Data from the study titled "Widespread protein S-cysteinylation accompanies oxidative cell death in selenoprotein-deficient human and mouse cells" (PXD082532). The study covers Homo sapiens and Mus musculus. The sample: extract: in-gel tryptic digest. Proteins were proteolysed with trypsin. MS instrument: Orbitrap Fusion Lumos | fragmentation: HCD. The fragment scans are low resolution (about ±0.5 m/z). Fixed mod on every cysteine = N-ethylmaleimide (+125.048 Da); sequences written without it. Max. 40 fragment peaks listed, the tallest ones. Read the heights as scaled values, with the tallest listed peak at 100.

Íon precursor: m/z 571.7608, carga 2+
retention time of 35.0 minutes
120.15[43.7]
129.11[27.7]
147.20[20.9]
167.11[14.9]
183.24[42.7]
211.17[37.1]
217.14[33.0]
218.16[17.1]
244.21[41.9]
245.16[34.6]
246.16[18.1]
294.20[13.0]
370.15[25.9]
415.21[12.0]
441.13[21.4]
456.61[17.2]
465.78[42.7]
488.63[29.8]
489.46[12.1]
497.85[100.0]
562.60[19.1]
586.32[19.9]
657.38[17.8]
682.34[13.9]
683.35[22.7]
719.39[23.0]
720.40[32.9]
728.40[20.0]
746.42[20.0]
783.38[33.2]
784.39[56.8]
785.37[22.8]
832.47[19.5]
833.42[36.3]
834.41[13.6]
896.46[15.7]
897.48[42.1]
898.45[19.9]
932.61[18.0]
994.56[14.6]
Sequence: CGEAALNDPK, probability 99%
Theoretical neutral mass: 1141.5074 Da | Error: -0.3 ppm | Matched intensity: 31% | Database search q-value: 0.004 | Observed mass: 1141.507 Da
Fragment matches:
  129.11 y1-H2O
  147.20 y1
  244.21 y2
  415.21 b3
  562.60 parent-H2O++
  586.32 y5
  657.38 y6
  728.40 y7
  784.39 b7
  785.37 b7 iso1
  896.46 y9-H2O
  897.48 y9-NH3
  898.45 y9-NH3 iso1